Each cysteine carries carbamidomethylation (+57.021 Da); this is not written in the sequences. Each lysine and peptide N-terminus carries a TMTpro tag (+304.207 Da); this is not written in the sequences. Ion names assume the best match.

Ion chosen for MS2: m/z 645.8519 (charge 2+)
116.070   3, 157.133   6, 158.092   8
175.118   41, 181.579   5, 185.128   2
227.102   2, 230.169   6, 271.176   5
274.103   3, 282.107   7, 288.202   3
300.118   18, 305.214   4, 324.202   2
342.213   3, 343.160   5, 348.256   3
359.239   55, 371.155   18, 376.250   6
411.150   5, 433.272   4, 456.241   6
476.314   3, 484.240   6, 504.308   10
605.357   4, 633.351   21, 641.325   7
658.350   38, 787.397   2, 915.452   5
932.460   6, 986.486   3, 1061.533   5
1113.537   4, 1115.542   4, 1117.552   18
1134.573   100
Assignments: 359.24 y3 | 175.12 y1 | 658.35 y6 | 633.35 b4 | 371.16 internal PSDA | 300.12 internal PSD | 504.31 b3 | 158.09 y1-NH3 | 641.33 y6-NH3 | 282.11 internal PSD-H2O | 157.13 internal AI-CO | 484.24 internal PSDAI | 376.25 b1 | 932.46 b7 | 915.45 y9 | 271.18 y2-NH3 | 605.36 a4 | 433.27 b2 | 305.21 cleaved tag | 288.20 y2 | 348.26 a1 | 274.10 internal SDA | 476.31 a3 | 342.21 y3-NH3 | 185.13 internal AI | 787.40 y7 | 227.10 internal EP
Match: AGAEPSDAIR
How sure: confident
Mods: only the fixed ones
Elemental formula: C48[13C]7H92N14[15N]2O19
Precursor mass error: -0.6 ppm
Intensity explained: 64%
Cleavages seen: 7 of 9
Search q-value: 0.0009
Source protein: Pachytene checkpoint protein 2 homolog (Trip13, Q3UA06)

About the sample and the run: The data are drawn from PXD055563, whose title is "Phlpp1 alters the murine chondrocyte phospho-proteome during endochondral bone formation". The sample comes from Mus musculus. Conditions of this sample: material: chondrocytes; extract: total protein (unenriched); fraction: 12. Peptides were produced with trypsin as the protease. Spectra were acquired on Orbitrap Fusion Lumos.